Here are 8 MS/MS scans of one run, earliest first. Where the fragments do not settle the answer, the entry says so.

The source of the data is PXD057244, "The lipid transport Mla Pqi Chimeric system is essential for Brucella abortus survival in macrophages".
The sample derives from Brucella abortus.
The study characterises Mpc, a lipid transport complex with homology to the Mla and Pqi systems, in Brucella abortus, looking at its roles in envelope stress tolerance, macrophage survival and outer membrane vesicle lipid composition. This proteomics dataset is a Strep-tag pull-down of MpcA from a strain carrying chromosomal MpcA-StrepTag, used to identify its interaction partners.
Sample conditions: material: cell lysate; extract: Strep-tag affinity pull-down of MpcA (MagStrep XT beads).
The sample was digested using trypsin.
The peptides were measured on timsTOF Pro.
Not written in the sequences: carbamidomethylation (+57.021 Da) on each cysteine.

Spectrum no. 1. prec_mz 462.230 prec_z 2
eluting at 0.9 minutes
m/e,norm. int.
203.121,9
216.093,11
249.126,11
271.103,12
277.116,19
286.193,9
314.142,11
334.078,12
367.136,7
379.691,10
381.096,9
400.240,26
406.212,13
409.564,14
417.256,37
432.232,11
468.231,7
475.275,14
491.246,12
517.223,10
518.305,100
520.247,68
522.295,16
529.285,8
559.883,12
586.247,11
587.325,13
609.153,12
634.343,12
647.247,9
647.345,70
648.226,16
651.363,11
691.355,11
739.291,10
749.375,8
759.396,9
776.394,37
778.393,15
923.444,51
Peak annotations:
417.26  y4
518.31  y5
647.35  y6
776.39  y7
277.12  b2
286.19  y2-NH3
379.69  y7-H2O++
249.13  a2
Best match: FEETGGKR
Assignment confidence: fairly confident
Calculated mass: 922.4508 Da | Measured neutral mass: 922.445 Da | Stretches of unproven order: G5-R8

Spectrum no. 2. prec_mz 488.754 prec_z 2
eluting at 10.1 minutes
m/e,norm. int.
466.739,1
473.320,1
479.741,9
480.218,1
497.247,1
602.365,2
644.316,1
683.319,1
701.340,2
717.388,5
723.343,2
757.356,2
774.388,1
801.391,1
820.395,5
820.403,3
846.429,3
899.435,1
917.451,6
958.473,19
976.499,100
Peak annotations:
723.34  y7
820.40  y8
497.25  b5
644.32  b6
701.34  b7
480.22  b5-NH3
976.50  precursor
Best match: RPGGEFGTR
Assignment confidence: fairly confident
Calculated mass: 975.4886 Da | Measured neutral mass: 975.493 Da | Stretches of unproven order: G3-E5, T8-R9
Likely also present: MEDEIGKR, 2+, precursor 489.24. Ions: y4 473.32, y5 602.37, y6 717.39, y7 846.43

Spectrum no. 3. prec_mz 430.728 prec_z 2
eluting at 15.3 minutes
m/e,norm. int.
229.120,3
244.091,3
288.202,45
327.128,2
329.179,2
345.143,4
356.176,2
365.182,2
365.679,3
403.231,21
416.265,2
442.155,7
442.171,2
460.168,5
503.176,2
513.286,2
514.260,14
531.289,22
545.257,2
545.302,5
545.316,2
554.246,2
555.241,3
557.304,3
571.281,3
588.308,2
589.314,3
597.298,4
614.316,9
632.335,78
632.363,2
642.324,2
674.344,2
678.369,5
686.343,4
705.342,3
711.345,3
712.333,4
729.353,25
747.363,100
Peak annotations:
288.20  y2
403.23  y3
531.29  y4
632.34  y5
747.36  y6
229.12  b2
686.34  b6
513.29  y4-H2O
514.26  y4-NH3
614.32  y5-H2O
729.35  y6-H2O
365.18  y6-H2O++
365.68  y6-NH3++
555.24  b5-H2O
244.09  int. QD
327.13  int. DTQ-H2O
345.14  int. DTQ
460.17  int. DTQD
Best match: LDTQDIR
Assignment confidence: confident
Calculated mass: 859.4399 Da | Measured neutral mass: 859.441 Da | Stretches of unproven order: none

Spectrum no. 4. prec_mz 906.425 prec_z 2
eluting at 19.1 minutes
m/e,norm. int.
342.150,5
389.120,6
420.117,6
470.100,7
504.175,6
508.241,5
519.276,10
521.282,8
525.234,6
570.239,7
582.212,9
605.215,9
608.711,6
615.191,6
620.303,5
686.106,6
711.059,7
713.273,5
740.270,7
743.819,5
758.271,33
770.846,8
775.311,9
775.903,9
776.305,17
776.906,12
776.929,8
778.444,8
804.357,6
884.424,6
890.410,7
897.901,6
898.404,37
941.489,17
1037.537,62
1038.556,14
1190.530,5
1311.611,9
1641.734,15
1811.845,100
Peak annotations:
1037.54  y10
519.28  y10++
1311.61  y12
770.85  y14++
1641.73  y15
775.31  b7
758.27  b7-NH3
897.90  precursor-NH3++
1811.85  precursor
Best match: GLTDNNCPPPGDTQVAR
Assignment confidence: fairly confident
Calculated mass: 1810.8268 Da | Measured neutral mass: 1810.835 Da | Stretches of unproven order: G1-L2, D4-N5, N6-C7, P8-R17

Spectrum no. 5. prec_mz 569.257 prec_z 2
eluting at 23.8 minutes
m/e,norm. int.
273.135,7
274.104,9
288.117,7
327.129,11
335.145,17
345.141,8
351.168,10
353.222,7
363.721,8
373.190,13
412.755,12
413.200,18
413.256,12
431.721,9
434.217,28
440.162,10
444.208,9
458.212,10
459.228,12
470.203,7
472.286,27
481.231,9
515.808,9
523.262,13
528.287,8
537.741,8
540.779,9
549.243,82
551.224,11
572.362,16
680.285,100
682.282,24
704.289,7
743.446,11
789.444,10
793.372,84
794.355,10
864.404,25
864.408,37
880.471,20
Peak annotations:
335.15  y2
434.22  y3
549.24  y4
680.29  y5
793.37  y6
864.41  y7
274.10  b3
345.14  b4
704.29  b7
327.13  b4-H2O
288.12  int. SEA
459.23  int. LMDV
Best match: GSEALMDVCR
Assignment confidence: confident
Calculated mass: 1136.4954 Da | Measured neutral mass: 1136.499 Da | Stretches of unproven order: G1-E3, C9-R10

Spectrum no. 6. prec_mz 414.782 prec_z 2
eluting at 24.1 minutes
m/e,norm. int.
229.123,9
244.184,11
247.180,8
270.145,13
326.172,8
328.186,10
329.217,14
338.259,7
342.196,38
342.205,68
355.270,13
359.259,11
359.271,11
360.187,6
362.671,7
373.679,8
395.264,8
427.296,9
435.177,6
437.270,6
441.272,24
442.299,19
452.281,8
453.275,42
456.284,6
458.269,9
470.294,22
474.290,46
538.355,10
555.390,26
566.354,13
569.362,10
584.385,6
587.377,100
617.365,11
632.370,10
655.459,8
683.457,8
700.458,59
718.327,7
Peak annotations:
359.27  y3
474.29  y4
587.38  y5
700.46  y6
355.27  b3
470.29  b4
456.28  y4-H2O
569.36  y5-H2O
452.28  b4-H2O
453.28  b4-NH3
566.35  b5-NH3
442.30  a4
328.19  int. DLV
441.27  int. IDLV
Best match: KIIDLVK
Assignment confidence: fairly confident
Calculated mass: 827.5480 Da | Measured neutral mass: 827.549 Da | Stretches of unproven order: L5-K7

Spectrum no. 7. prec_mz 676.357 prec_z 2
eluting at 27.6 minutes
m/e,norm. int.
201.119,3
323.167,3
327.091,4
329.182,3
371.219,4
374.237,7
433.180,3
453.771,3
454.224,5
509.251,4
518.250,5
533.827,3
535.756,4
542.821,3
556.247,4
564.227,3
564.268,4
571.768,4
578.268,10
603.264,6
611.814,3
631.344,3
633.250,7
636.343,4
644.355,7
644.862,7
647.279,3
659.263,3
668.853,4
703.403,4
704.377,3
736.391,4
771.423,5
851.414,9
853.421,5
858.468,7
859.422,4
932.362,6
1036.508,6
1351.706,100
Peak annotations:
374.24  y4
518.25  b9++
201.12  y2-NH3
509.25  b9-H2O++
644.36  precursor-CH4SO++
1351.71  precursor
644.86  precursor-CH4SO++ isotope
Best match: M[Oxidation]RDPYSVLGVAK
Assignment confidence: tentative
Measured neutral mass: 1350.699 Da

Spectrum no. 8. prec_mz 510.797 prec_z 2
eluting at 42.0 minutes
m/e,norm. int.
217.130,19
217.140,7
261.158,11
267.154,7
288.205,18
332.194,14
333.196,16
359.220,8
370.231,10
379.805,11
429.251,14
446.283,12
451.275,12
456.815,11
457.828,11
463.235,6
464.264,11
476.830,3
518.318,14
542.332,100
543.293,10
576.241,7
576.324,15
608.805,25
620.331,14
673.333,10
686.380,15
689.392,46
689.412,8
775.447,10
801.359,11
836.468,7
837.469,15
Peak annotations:
261.16  y2
542.33  y5
689.39  y6
836.47  y7
332.19  b3
576.32  b5
689.41  b6
429.25  int. FPLA
Best match: ALFFPLANK
Assignment confidence: confident
Calculated mass: 1019.5804 Da | Measured neutral mass: 1019.579 Da | Stretches of unproven order: A1-L2, N8-K9